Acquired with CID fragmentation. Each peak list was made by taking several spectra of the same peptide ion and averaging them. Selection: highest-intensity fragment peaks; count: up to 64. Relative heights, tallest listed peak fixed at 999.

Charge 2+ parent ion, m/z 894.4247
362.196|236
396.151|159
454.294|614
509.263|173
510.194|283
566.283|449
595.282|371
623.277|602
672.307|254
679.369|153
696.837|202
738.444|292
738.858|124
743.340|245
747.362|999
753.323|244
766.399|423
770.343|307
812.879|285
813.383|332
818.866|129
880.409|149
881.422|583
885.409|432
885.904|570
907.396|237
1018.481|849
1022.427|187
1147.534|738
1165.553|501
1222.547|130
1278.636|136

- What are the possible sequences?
  * YMTNLFHDSLGFGSAK | 0.99

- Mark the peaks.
  362.196 [y4] | 396.151 [b3] | 509.263 [y5] | 510.194 [b4] | 566.283 [y6] | 595.282 [a5] | 623.277 [b5] | 679.369 [y7] | 696.837 [y13++] | 738.858 [y14-NH3++] | 747.362 [y14++] | 753.323 [b6-NH3] | 766.399 [y8] | 770.343 [b6] | 812.879 [y15++] | 813.383 [y15++ isotope] | 881.422 [y9] | 885.409 [parent-H2O++] | 885.904 [parent-NH3++] | 907.396 [b7] | 1018.481 [y10] | 1022.427 [b8] | 1147.534 [y11-H2O] | 1165.553 [y11] | 1222.547 [b10] | 1278.636 [y12]